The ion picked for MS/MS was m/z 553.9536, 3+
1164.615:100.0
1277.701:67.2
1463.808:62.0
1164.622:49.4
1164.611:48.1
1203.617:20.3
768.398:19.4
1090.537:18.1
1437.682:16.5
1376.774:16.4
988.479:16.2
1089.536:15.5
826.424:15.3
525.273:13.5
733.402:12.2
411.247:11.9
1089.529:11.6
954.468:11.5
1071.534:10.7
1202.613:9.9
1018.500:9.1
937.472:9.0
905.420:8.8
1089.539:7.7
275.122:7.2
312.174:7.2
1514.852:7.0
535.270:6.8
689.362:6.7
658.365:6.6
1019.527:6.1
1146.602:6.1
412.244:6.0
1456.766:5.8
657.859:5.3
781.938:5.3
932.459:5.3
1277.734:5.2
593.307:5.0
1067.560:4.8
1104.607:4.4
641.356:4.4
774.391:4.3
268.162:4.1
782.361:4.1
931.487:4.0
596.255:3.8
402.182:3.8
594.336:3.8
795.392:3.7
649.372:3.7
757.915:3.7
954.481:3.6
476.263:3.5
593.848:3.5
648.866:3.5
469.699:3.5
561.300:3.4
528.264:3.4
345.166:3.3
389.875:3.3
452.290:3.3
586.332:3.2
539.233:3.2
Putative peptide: LASWLTGYEIDVHR - fairly confident, 90%
Elemental formula: C76H114N20O22 | Monoisotopic mass: 1658.8417 Da | Precursor mass error: -1.6 ppm | Cleavages seen: 6 of 13 | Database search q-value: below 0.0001 | Order not fixed by the main ion series: L1-W4, G7-Y8, E9-D11, H13-R14
Annotated peaks: 312.174: y(2) | 411.247: y(3) | 593.307: y(10)-NH3 2+ | 768.398: y(6) | 988.479: y(8) | 1071.534: y(9)-H2O | 1089.536: y(9) | 1090.537: y(9) iso1 | 1202.613: y(10)

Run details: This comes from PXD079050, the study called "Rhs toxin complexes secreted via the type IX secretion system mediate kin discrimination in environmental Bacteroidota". The sample derives from Chryseobacterium nematophagum. Overnight culture supernatants were filtered and proteins precipitated with TCA, then digested with trypsin by FASP. Peptides were run by nanoLC on a C18 Aurora column coupled to a timsTOF HT in DDA-PASEF mode. Sample details: material: culture supernatant (secreted proteins); time: overnight culture; extract: TCA precipitation. The peptides result from digestion with trypsin. Which instrument? timsTOF HT.